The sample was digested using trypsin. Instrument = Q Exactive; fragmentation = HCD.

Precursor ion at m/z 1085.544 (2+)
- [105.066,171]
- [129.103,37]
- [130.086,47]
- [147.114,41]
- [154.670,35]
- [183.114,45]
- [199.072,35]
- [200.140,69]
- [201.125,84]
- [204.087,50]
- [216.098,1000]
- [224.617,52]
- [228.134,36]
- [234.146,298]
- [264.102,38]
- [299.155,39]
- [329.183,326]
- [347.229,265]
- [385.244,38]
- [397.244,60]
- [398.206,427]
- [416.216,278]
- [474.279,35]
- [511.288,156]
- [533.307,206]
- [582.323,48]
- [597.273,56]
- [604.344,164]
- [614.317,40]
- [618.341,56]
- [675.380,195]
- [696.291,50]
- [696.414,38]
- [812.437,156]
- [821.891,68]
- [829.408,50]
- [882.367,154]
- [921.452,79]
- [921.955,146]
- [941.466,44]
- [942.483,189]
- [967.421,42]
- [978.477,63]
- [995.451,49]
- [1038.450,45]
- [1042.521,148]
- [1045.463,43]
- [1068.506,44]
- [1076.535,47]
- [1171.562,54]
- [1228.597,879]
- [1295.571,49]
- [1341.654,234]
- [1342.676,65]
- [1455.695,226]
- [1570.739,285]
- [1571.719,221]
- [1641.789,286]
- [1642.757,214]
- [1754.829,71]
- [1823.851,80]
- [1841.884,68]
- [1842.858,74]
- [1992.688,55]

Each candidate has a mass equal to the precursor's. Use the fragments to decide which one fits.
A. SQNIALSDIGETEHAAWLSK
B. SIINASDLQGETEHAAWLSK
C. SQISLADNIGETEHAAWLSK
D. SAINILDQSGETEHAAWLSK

C, i.e. SQISLADNIGETEHAAWLSK.

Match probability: 99%
Peak assignments: {"147.114": "y1", "234.146": "y2", "347.229": "y3", "533.307": "y4", "604.344": "y5", "675.380": "y6", "812.437": "y7", "941.466": "y8", "1042.521": "y9", "1171.562": "y10", "1228.597": "y11", "1341.654": "y12", "1455.695": "y13", "1570.739": "y14", "1641.789": "y15", "1841.884": "y17", "921.452": "y17++", "216.098": "b2", "329.183": "b3", "416.216": "b4", "829.408": "b8", "942.483": "b9", "1823.851": "b17", "129.103": "y1-H2O", "130.086": "y1-NH3", "199.072": "b2-NH3", "398.206": "b4-H2O", "511.288": "b5-H2O", "582.323": "b6-H2O", "1076.535": "parent-H2O++", "183.114": "int. IS-H2O", "200.140": "int. NI-CO", "201.125": "int. IS", "228.134": "int. NI", "385.244": "int. ISLA", "921.955": "y17++ isotope"}